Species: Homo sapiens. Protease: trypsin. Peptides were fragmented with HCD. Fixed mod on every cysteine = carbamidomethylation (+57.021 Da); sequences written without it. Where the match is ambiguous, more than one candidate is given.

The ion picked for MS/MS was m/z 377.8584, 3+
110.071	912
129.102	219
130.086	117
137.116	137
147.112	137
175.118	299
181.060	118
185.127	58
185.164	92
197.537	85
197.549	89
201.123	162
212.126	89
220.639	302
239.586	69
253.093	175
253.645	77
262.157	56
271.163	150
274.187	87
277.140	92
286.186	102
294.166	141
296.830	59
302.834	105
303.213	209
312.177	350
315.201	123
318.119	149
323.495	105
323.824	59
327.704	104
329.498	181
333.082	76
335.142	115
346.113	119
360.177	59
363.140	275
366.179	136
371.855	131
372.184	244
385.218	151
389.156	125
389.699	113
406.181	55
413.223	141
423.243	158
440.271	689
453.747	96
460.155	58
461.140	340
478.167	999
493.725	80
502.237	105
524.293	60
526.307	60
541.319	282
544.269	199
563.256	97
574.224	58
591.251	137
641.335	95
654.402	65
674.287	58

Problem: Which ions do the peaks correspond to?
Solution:
  147.112 y1
  303.213 y2
  440.271 y3
  220.639 y3 2+
  541.319 y4
  271.163 y4 2+
  654.402 y5
  327.704 y5 2+
  385.218 y6 2+
  453.747 y7 2+
  302.834 y7 3+
  363.140 b3
  478.167 b4
  239.586 b4 2+
  591.251 b5
  129.102 y1-H2O
  130.086 y1-NH3
  286.186 y2-NH3
  423.243 y3-NH3
  212.126 y3-NH3 2+
  524.293 y4-NH3
  262.157 y4-H2O 2+
  346.113 b3-NH3
  460.155 b4-H2O
  461.140 b4-NH3
  574.224 b5-NH3
  674.287 b6-H2O
  335.142 a3
  563.256 a5
  371.855 parent-H2O 3+
  372.184 parent-NH3 3+
  253.093 internal-HD
  294.166 internal-HR
  366.179 internal-HDL
  110.071 immonium H

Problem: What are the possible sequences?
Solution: [Gln->pyro-Glu]-QNHDLTHRK (confidence 99%)